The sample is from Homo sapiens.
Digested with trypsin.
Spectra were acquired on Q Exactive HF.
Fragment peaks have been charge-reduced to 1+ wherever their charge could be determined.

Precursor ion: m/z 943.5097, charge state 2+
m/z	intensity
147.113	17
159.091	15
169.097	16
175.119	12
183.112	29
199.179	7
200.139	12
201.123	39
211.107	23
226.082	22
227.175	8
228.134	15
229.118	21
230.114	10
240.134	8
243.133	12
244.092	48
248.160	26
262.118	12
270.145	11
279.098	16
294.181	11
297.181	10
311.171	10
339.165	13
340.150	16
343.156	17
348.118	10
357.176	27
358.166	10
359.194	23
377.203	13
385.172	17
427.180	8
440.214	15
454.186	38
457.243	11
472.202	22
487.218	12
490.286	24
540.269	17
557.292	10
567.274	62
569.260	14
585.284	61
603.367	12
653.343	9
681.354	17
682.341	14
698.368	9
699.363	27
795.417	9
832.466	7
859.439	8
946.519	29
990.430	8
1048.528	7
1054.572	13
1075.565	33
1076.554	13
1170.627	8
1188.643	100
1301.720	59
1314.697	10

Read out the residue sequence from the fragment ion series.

Precursor m/z 943.5097, charge 2+, neutral mass 1885.005 Da.

We read the y series from the C-terminus, starting from water plus a proton (19.018):
y1 147.113: +128.095 = K
y2 248.160: +101.047 = T
y3 377.203: +129.043 = E
y4 490.286: +113.083 = L/I
y5 603.367: +113.081 = L/I
y7 832.466: +229.099 = a gap consistent with Q + T
y8 946.519: +114.053 = N
y9 1075.565: +129.046 = E
y10 1188.643: +113.078 = L/I
y11 1301.720: +113.077 = L/I
Between the last y ion and the whole peptide (MH+): 584.29 = a gap that this step does not resolve

b ions in order from the N-terminus, measured from a proton (1.007):
b2 229.118: +228.111 = a gap consistent with D + L/I, or E + V, or M + P
b3 358.166: +129.048 = E
b4 472.202: +114.036 = N
b5 585.284: +113.082 = L/I
b6 698.368: +113.084 = L/I

Result: <gap 228.111>ENLLLEN<gap 229.099>LLETK, incomplete where a mass is shown. Any L could be I.

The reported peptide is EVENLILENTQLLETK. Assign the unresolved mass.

Gap 228.111 -> EV (228.111)
Gap 229.099 -> TQ (229.106)
Its calculated mass is 1885.004 Da, and the precursor gives 1885.005.

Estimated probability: 99%
Peak identities:
  147.113 y1
  199.179 int LI-CO
  200.139 int NL-CO
  201.123 a2
  211.107 b2-H2O
  226.082 int EN-H2O
  227.175 int LI
  228.134 int NL
  229.118 b2
  230.114 int TQ
  243.133 int LE
  244.092 int EN
  248.160 y2
  339.165 int ENL-H2O
  340.150 b3-H2O
  357.176 int ENL
  358.166 b3
  359.194 y3-H2O
  377.203 y3
  454.186 b4-H2O
  472.202 b4
  490.286 y4
  557.292 a5
  567.274 b5-H2O
  585.284 b5
  603.367 y5
  681.354 b6-NH3
  698.368 b6
  832.466 y7
  946.519 y8
  1075.565 y9
  1170.627 y10-H2O
  1188.643 y10
  1301.720 y11